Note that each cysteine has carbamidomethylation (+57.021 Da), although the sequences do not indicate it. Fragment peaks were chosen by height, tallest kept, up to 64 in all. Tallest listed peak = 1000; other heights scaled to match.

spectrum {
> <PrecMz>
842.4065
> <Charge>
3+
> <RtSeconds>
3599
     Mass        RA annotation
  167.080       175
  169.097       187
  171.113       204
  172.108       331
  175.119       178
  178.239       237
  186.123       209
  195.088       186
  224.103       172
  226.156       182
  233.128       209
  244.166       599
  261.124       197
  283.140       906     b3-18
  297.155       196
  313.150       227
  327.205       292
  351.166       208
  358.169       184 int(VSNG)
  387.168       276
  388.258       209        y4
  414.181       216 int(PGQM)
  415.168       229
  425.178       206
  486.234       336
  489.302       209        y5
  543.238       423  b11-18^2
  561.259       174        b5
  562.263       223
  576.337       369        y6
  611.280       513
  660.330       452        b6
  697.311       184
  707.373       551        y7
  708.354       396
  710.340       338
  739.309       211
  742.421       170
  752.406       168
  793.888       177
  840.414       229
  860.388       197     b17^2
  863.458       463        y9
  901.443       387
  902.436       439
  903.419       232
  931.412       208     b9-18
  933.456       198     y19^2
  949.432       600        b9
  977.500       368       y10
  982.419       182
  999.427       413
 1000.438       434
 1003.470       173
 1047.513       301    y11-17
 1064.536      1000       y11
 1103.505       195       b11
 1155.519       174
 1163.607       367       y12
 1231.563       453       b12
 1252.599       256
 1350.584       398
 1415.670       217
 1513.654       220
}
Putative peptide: DGKPYVSDSPGQMVSNGVMSTAAVK, near certain
Mods: none
Mass error: +1.5 ppm
Backbone bonds with an ion: 14 of 24
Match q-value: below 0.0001

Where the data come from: Sample: Mus musculus. Recorded for this sample: strain: C57; material: sensorimotor cortex homogenate; treatment: alpha-synuclein preformed fibrils; time: 3 months post-injection; extract: phosphopeptide enrichment (PolyMAC). Peptides were generated by digestion with trypsin. Instrument: Orbitrap Fusion Lumos (fragmentation by HCD).